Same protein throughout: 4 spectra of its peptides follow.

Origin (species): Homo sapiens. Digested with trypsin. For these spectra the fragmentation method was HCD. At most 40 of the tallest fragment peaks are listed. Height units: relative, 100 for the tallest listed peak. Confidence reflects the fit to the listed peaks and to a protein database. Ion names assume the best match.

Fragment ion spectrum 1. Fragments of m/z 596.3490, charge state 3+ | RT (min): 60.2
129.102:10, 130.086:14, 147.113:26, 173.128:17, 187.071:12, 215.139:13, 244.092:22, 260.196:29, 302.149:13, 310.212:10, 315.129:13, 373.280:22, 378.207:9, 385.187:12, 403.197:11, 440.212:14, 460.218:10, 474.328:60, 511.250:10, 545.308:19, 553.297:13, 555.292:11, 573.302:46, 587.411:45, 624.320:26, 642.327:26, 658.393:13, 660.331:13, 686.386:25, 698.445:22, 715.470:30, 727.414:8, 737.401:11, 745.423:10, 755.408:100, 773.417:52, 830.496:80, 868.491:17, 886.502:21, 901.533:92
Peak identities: 129.102 y1-H2O; 130.086 y1-NH3; 147.113 y1; 187.071 int AD; 215.139 int IT; 244.092 int DQ; 260.196 y2; 302.149 int PGF; 315.129 int ADQ; 373.280 y3; 403.197 int PGFT; 460.218 int PGFTG; 474.328 y4; 545.308 a6; 555.292 b6-H2O; 573.302 b6; 587.411 y5; 658.393 a7; 686.386 b7; 698.445 y6-NH3; 715.470 y6; 745.423 a8; 755.408 b8-H2O; 773.417 b8; 830.496 y7; 868.491 b9-H2O; 886.502 b9; 901.533 y8
Candidates, best first:
- LPGFTGLSIADQITLLK (confident, 98%)

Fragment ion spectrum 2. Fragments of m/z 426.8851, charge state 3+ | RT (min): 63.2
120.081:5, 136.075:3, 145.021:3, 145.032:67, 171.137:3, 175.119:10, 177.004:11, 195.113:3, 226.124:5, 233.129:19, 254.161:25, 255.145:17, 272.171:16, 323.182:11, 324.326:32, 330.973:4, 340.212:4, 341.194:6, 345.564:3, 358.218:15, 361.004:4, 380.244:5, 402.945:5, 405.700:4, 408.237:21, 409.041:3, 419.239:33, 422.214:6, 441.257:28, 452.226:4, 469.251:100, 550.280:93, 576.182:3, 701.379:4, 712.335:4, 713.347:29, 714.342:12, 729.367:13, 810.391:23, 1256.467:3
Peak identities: 120.081 imm F; 136.075 imm Y; 175.119 y1; 226.124 b4-H2O++; 254.161 b2; 255.145 y2-NH3; 272.171 y2; 323.182 b3-H2O; 341.194 b3; 405.700 y6++; 419.239 y3; 441.257 a4; 452.226 b4-NH3; 469.251 b4; 550.280 y4; 712.335 b6-NH3; 713.347 y5; 729.367 b6; 810.391 y6
Candidates, best first:
- RPSQPYMFPR (confident, 99%)

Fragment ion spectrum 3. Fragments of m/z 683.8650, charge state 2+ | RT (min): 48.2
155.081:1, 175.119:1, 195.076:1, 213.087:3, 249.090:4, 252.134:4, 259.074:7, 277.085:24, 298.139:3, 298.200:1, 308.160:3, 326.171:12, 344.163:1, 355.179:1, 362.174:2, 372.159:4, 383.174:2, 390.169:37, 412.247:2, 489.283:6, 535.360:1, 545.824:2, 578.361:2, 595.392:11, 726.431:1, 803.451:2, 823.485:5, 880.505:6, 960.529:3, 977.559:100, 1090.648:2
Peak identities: 155.081 int PG; 175.119 y1; 213.087 b2-CH4SO; 249.090 a2; 252.134 int PGP; 259.074 b2-H2O; 277.085 b2; 326.171 b3-CH4SO; 362.174 a3; 372.159 b3-H2O; 383.174 int PGPM; 390.169 b3; 412.247 y7++; 489.283 y9++; 545.824 y10++; 578.361 y5-NH3; 595.392 y5; 726.431 y6; 823.485 y7; 880.505 y8; 960.529 y9-NH3; 977.559 y9; 1090.648 y10
Candidates, best first:
- M[Oxidation]EIPGPMPPLIR (confident, 99%)

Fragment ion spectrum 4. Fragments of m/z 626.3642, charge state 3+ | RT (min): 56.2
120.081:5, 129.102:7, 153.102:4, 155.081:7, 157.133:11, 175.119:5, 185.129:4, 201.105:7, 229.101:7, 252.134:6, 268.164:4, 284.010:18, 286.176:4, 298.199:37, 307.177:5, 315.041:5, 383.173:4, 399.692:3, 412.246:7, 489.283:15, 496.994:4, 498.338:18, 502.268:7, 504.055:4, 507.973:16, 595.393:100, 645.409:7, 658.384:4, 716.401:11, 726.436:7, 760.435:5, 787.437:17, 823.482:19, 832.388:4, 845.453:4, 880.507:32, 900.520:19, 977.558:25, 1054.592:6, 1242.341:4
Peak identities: 155.081 int PG; 157.133 a2; 175.119 y1; 185.129 b2; 201.105 int PM-CO; 229.101 int PM; 252.134 int PGP; 268.164 b3-H2O; 286.176 b3; 298.199 y5++; 383.173 int PGPM; 412.246 y7++; 489.283 y9++; 498.338 y4; 502.268 int LKME; 595.393 y5; 726.436 y6; 787.437 b7; 823.482 y7; 880.507 y8; 900.520 b8; 977.558 y9; 1054.592 b10
Candidates, best first:
- AITLKMEIPGPMPPLIR (confident, 99%)

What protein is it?
Retinoic acid receptor gamma (RARG, P13631).

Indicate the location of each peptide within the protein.
LPGFTGLSIADQITLLK (248-264), RPSQPYMFPR (369-378), AITLKMEIPGPMPPLIR (397-413), MEIPGPMPPLIR (402-413).

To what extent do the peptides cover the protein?
Covered: 44 of 454 residues = 10%.